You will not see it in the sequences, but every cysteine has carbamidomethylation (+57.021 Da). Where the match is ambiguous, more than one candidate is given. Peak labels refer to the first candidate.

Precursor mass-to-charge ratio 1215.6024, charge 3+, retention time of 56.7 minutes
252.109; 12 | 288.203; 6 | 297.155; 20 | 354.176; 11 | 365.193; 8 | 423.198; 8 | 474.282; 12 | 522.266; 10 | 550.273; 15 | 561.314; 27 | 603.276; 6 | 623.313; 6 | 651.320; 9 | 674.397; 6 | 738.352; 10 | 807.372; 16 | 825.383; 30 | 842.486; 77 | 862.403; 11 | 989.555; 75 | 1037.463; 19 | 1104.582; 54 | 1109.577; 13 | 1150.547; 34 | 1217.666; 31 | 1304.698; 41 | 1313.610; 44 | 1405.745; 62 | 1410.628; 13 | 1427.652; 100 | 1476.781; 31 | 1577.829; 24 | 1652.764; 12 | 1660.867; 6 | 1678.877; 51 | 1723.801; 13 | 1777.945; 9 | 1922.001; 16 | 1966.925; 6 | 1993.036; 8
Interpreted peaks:
y2	288.203
y3	474.282
y4	561.314
y5	674.397
y7	842.486
y8	989.555
y9	1104.582
y10	1217.666
y11	1304.698
y12	1405.745
y13	1476.781
y14	1577.829
y15	1678.877
y16	1777.945
y18	1922.001
y19	1993.036
y21^2	1109.577
b2	252.109
b3	365.193
b5	550.273
b6	651.320
b7	738.352
b8	825.383
b10	1037.463
b11	1150.547
b12	1313.610
b13	1427.652
b15	1652.764
b16	1723.801
b16^2	862.403
b19	1966.925
y15-H2O	1660.867
b8-H2O	807.372
b13-NH3	1410.628
internal PQA	297.155
internal PQAG	354.176
internal PDIYN	603.276
Peptide call: HNIGQTSSPDIYNPQAGSVTTATSLDFPALSWLR
Assignment confidence: near certain
Calculated monoisotopic mass: 3643.7907 Da; Error: -1.5 ppm; Measured neutral mass: 3643.785 Da

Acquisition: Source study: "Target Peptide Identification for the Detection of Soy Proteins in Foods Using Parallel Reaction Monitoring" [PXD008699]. The sample under study is from Glycine max. Recorded for this sample: material: seed (soy ingredient); extract: Tris-HCl urea DTT PVPP buffer, tryptic digest. Protein digestion was performed with trypsin. Recorded with HCD fragmentation (instrument: Q Exactive).